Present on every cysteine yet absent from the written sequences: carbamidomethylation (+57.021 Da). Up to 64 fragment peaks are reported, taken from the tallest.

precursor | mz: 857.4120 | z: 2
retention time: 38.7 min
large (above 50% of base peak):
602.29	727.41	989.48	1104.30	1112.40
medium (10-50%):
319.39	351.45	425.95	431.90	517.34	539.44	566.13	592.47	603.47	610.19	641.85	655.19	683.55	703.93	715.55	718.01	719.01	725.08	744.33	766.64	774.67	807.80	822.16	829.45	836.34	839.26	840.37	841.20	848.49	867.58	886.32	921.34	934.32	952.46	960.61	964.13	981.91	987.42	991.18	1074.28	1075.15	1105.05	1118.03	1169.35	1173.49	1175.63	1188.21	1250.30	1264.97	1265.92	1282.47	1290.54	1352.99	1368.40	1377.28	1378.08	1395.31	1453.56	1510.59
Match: LFYDADCNLGLLDGK
Confidence: 99%
Mods: only the fixed ones | Formula: C76H116N18O25S | Theoretical neutral mass: 1712.8080 Da | Cleavages seen: 11 of 14 | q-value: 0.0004 | Source protein: Ketol-acid reductoisomerase (NADP(+)) (ilvC, A0A1F2PJ06) | Residues: 4-18 | Organism: Acetobacterium wieringae | Measured neutral mass: 1712.809 Da
Assignments:
- 727.41: y13++
- 1104.30: y10+
- 602.29: y6+
- 989.48: y9+
- 1112.40: b9+
- 1510.59: b13+
- 1169.35: b10+
- 1282.47: b11+
- 1453.56: y13+
- 1290.54: y12+
- 715.55: y7+
- 1175.63: y11+
- 725.08: b6+
- 848.49: parent-H2O++
- 829.45: y8+
- 610.19: b5+
- 603.47: y6+ 13C

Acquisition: Species listed for the study: Acetobacterium wieringae and Anaerotignum neopropionicum DSM 3847. The study asks how a synthetic co-culture of the carboxydotrophic acetogen Acetobacterium wieringae strain JM and the propionigenic Anaerotignum neopropionicum converts carbon monoxide into propionate. Co-cultures grown on CO with acetate were sampled for proteomics at the acetogenic phase (day 4) and at later propionigenic phases (days 11 and 15); gel lanes were cut into slices and measured separately. Experimental condition: strain: Acetobacterium wieringae strain JM + Anaerotignum neopropionicum DSM 3847; material: cell pellet; treatment: carbon monoxide with 20 mM acetate; medium: basal medium with 1 mM formate, 0.1 g/L yeast extract, 20 mM acetate, CO/N2/CO2 (50:30:20) headspace; time: day 4; extract: SDS lysate, in-gel trypsin digest; fraction: gel slice 2. The proteins had been digested by trypsin. Instrument used: LTQ Orbitrap. Fragmentation used: CID. Fragment m/z values are accurate only to about 0.5.